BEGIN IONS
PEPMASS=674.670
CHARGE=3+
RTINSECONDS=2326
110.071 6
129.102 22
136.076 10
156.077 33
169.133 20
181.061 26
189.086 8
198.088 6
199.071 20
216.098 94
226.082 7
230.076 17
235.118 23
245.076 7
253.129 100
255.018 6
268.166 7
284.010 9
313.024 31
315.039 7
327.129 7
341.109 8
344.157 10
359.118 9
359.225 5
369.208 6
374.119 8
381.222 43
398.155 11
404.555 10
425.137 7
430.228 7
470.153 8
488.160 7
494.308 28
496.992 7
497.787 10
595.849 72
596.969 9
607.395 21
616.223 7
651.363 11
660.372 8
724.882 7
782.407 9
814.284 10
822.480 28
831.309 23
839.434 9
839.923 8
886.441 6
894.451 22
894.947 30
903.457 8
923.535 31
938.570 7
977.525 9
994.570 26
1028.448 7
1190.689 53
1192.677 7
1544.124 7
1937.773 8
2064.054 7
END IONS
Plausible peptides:
1) SQQNDEEPVATSQLLKPH via the M+1 peak (confidence 0.90)
Modifications: none
Monoisotopic mass: 2019.9861 Da
Cleavages seen: 14 of 17
Species: Homo sapiens
Measured neutral mass: 2020.988 Da (M+1 peak)
Residues whose order the peaks leave open: S1-Q2, P8-V9, S12-Q13
Annotation: 253.129 is y2, 216.098 is b2, 595.849 is y11^2, 1190.689 is y11, 381.222 is y3, 156.077 is y1, 923.535 is y8, 894.947 is y16-17^2, 494.308 is y4, 822.480 is y7, 994.570 is y9, 235.118 is y2-18, 831.309 is b7, 894.451 is y16-18^2, 607.395 is y5, 199.071 is b2-17, 230.076 is int. ND, 651.363 is y12-18^2, 497.787 is y9^2, 814.284 is b7-17, 344.157 is b3, 782.407 is y14^2, 839.434 is y15^2, 359.118 is int. NDE, 189.086 is int. TS, 903.457 is y16^2, 341.109 is int. NDE-18, 660.372 is y12^2, 374.119 is int. DEE, 430.228 is int. TSQL, 724.882 is y13^2, 245.076 is int. DE, 327.129 is b3-17, 268.166 is int. PVA, 488.160 is int. NDEE, 110.071 is imm. H, 198.088 is b2-18

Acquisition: This sample is of Homo sapiens origin. Ions fragmented via HCD.